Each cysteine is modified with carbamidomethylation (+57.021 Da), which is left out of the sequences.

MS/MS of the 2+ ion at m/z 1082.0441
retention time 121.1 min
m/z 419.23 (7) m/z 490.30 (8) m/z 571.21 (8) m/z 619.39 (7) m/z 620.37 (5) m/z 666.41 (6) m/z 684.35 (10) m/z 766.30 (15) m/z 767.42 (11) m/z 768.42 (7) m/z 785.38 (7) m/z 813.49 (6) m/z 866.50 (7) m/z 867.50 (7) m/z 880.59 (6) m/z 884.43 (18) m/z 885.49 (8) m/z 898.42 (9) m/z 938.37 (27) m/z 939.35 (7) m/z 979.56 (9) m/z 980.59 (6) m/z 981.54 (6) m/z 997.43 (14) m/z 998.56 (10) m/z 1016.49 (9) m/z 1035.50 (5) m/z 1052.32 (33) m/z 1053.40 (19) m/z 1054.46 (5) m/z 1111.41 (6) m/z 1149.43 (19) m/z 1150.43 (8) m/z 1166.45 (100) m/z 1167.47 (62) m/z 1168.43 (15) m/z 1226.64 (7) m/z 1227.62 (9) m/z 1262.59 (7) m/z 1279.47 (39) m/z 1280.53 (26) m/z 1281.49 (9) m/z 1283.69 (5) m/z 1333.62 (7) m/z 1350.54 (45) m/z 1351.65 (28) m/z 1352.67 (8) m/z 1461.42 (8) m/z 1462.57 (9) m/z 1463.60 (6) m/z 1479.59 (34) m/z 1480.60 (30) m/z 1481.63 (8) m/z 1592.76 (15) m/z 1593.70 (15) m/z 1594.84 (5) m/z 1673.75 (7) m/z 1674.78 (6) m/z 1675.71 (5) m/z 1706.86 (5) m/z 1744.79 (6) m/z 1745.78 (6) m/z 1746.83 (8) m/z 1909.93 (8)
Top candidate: VTEQLIEAINNGDFEAYTK(+8)
Confidence: 99%
Cleavages seen: 11 of 18
Protein match: Calcium/calmodulin-dependent protein kinase type II subunit delta (CAMK2D, Q13557)
Location: 353-371
Observed mass: 2162.074 Da
What each peak is: 419.23 (y3); 490.30 (y4); 619.39 (y5); 766.30 (y6); 938.37 (y8); 1052.32 (y9); 1166.45 (y10); 1279.47 (y11); 1350.54 (y12); 1479.59 (y13); 1592.76 (y14); 571.21 (b5); 684.35 (b6); 813.49 (b7); 884.43 (b8); 997.43 (b9); 1111.41 (b10); 1673.75 (b15); 1744.79 (b16); 1035.50 (y9-NH3); 1149.43 (y10-NH3); 1262.59 (y11-NH3); 1333.62 (y12-NH3); 1462.57 (y13-NH3); 666.41 (b6-H2O); 866.50 (b8-H2O); 867.50 (b8-NH3); 979.56 (b9-H2O); 785.38 (a7); 885.49 (b8 13C); 939.35 (y8 13C); 998.56 (b9 13C); 1053.40 (y9 13C); 1150.43 (y10-NH3 13C); 1167.47 (y10 13C); 1280.53 (y11 13C); 1351.65 (y12 13C); 1463.60 (y13-NH3 13C); 1480.60 (y13 13C); 1593.70 (y14 13C); 1674.78 (b15 13C); 1745.78 (b16 13C)

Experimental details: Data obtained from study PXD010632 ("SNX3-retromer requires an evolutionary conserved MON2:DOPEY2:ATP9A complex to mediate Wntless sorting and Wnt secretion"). In terms of species, the sample is from Homo sapiens. Recorded for this sample: strain: RPE-1; material: cell lysate; extract: GFP nanotrap immunoprecipitation; silac channels: GFP (light), GFP-SNX3 (medium), GFP-SNX12 (heavy). Cleavage enzyme: trypsin. Instrument used: LTQ Orbitrap Velos. Fragmentation used: CID. Fragment m/z values are accurate only to about 0.5.